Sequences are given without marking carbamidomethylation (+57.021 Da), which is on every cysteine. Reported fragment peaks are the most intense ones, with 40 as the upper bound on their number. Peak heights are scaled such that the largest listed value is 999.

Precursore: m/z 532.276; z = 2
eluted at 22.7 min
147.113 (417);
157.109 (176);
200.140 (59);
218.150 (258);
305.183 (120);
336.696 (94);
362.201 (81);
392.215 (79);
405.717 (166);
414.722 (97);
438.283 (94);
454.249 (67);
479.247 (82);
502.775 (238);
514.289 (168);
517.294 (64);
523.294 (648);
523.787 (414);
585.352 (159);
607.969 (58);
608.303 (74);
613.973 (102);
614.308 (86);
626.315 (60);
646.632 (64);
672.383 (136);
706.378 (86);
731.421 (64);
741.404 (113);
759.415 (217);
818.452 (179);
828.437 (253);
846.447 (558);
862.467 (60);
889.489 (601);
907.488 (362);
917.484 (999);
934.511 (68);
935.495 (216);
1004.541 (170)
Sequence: NSGVAEPVYK
Probability: 90%
Formula: C47H74N12O16
Bonds covered: 3 of 9
Protein match: Meiosis regulator and mRNA stability factor 1 (MARF1, Q9Y4F3)
Location: 691-700
Protein's organism: Homo sapiens
Measured neutral mass: 1062.537 Da
Residues whose order the peaks leave open: N1-S2, G3-V4, A5-Y9
Peaks accounted for:
| m/z | ion |
|---|---|
| 147.113 | y1 |
| 392.215 | y3-NH3 |
| 706.378 | y6 |
| 862.467 | y8 |
Probable second peptide in the scan: RPALFSSSAK, 2+, precursor 532.30. Ions: y2 218.150, y3 305.183, b4 438.283, y5 479.247, b5 585.352, y6 626.315, b6 672.383, b7 759.415, b8 846.447, y9 907.488, b9 917.484

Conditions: Organisms in this study: Homo sapiens and Mus musculus. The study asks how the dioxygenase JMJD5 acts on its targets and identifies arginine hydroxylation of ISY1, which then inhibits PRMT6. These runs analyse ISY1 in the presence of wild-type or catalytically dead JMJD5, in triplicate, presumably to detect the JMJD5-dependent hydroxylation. Sample details: genotype: JMJD5 wild type. The peptides come from proteins digested with trypsin. Mass spectrometer: Orbitrap Fusion Lumos. Fragmentation method: HCD.